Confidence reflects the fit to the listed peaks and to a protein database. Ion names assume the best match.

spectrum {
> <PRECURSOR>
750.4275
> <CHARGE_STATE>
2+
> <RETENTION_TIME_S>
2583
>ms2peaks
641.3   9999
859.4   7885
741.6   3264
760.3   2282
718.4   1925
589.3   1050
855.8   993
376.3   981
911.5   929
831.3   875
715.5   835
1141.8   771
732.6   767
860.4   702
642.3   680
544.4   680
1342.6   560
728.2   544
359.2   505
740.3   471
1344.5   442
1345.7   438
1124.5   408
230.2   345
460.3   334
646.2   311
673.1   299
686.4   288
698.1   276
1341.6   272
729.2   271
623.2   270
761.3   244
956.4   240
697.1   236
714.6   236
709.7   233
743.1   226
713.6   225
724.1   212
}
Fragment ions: 376.3 y1, 460.3 b2, 544.4 y3, 589.3 b3, 641.3 y4, 642.3 y4 isotope, 646.2 b4, 740.3 y5, 741.6 parent-H2O++, 760.3 b5, 761.3 b5 isotope, 831.3 a6, 859.4 b6, 860.4 b6 isotope, 911.5 y7, 956.4 b7, 1141.8 y9
Plausible peptides:
1. (tmt)-ETEGNVPPAK(tmt), 99%
Error: +0.5 ppm; Explained intensity: 75%; Cleavages seen: 8 of 9; Protein: Microtubule-actin cross-linking factor 1, isoforms 1/2/3/4 (Macf1, Q9QXZ0); Position in protein: 4307-4316; Residues the ladder does not order: P8-A9

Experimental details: This sample is of Mus musculus origin. Protein cleavage by trypsin. For these spectra the fragmentation method was CID. Fragment tolerance: 0.5 m/z.